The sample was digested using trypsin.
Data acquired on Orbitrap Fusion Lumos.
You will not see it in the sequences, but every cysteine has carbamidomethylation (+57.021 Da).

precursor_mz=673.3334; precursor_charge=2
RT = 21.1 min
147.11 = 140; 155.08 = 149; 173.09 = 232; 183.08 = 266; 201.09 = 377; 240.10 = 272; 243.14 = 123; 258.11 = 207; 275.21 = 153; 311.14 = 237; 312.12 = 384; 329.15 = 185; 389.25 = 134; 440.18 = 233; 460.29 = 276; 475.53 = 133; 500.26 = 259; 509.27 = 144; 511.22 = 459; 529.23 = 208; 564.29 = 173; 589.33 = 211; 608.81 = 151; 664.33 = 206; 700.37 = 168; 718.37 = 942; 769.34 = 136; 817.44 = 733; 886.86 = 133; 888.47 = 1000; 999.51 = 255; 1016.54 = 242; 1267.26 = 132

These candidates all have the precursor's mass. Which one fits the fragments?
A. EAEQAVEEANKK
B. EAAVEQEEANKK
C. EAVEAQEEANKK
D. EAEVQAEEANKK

EAEQAVEEANKK, choice A. Matched b and y ions: 12 for A, 8 for B, 8 for C and 9 for D.

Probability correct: 99%
Fragment ions: 147.11 = y1; 173.09 = a2; 183.08 = b2-18; 201.09 = b2; 240.10 = internal-EQ-18; 243.14 = internal-NK; 258.11 = internal-EQ; 275.21 = y2; 311.14 = internal-AEQ-18; 312.12 = b3-18; 329.15 = internal-AEQ; 389.25 = y3; 440.18 = b4-18; 460.29 = y4; 500.26 = y9-17(2+); 511.22 = b5-18; 529.23 = b5; 564.29 = y10-18(2+); 589.33 = y5; 608.81 = y11(2+); 664.33 = precursor-18(2+); 700.37 = y6-18; 718.37 = y6; 817.44 = y7; 888.47 = y8; 999.51 = y9-17; 1016.54 = y9